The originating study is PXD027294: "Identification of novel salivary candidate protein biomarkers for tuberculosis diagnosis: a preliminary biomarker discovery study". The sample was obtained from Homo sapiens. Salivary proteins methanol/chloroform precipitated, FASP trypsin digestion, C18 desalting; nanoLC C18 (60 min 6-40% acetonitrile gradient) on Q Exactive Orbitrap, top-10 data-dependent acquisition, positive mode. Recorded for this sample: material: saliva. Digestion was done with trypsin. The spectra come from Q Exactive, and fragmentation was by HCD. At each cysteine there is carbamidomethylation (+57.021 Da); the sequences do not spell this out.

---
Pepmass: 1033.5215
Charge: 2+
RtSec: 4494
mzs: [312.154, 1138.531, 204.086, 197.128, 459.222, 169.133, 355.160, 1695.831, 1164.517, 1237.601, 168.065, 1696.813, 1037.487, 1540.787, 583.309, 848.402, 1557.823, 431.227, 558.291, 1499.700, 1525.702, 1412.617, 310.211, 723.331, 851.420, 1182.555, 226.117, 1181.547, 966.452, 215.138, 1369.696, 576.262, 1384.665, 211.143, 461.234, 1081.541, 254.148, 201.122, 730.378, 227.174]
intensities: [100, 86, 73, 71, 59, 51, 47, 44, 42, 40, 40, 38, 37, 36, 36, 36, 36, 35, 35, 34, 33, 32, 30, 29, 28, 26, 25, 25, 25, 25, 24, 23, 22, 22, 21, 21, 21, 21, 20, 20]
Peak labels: no ion series assigned
Proposed peptide: none found
Measured neutral mass: 2065.028 Da